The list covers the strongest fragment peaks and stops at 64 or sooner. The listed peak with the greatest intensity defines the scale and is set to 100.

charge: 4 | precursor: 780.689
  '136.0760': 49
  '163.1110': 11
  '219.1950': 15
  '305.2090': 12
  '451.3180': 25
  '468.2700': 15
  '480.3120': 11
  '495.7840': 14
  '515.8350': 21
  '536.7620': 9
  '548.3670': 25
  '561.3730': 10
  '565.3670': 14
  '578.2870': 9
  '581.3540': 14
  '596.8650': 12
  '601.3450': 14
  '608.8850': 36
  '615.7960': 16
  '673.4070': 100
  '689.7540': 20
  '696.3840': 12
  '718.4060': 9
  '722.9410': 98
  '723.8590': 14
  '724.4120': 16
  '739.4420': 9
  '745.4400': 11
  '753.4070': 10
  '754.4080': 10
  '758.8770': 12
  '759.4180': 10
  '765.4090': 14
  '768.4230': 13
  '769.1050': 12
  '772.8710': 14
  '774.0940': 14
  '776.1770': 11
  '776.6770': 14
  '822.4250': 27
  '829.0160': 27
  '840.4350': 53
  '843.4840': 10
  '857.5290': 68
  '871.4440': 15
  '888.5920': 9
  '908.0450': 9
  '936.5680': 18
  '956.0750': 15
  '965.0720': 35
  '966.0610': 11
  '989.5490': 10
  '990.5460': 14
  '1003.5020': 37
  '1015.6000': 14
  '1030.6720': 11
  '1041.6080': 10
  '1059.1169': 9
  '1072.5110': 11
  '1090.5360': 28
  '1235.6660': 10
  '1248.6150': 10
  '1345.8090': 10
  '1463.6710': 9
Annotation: 451.3180 is y1 +K[+304.2054] | 548.3670 is y2 +P | 888.5920 is y5 +ALR | 480.3120 is y6^2+ +A | 1030.6720 is y7 +A | 515.8350 is y7^2+ | 565.3670 is y8^2+ +V | 608.8850 is y9^2+ +S | 1345.8090 is y10 +E | 673.4070 is y10^2+ | 722.9410 is y11^2+ +V | 829.0160 is y13^2+ +VL | 857.5290 is y14^2+ +G | 908.0450 is y15^2+ +T | 936.5680 is y16^2+ +G | 965.0720 is y17^2+ +G | 1015.6000 is y18^2+ +T | 1059.1169 is y19^2+ +S | 468.2700 is b1 +[+304.2054]-Y | 581.3540 is b2 +L | 696.3840 is b3 +D | 753.4070 is b4 +G | 840.4350 is b5 +S | 1003.5020 is b6 +Y | 1090.5360 is b7 +S | 1248.6150 is b9 +TG | 1463.6710 is b12 +GTG | 956.0750 is y17-18^2+ | 822.4250 is b5-18 | 1072.5110 is b7-18 | 776.1770 is prec-18^4+ | 136.0760 is Imm-Y | 305.2090 is cleaved tag
ID: [+304.2054]-YLDGSYSTGGTGVLVESVAAALRPK[+304.2054]
Match confidence: 0.99
Modifications: an iTRAQ 8-plex tag on the N-terminus and an iTRAQ 8-plex tag on K25
Chemical formula: C125[13C]14H227N35[15N]2O43
Share of listed intensity explained: 69%
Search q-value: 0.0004
Species: Phaeodactylum tricornutum
Measured neutral mass: 3118.727 Da

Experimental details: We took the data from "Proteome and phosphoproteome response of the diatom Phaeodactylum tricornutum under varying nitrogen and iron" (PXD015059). organism=Phaeodactylum tricornutum. The peptides come from proteins digested with trypsin. The mass spectrometer was LTQ Orbitrap Velos.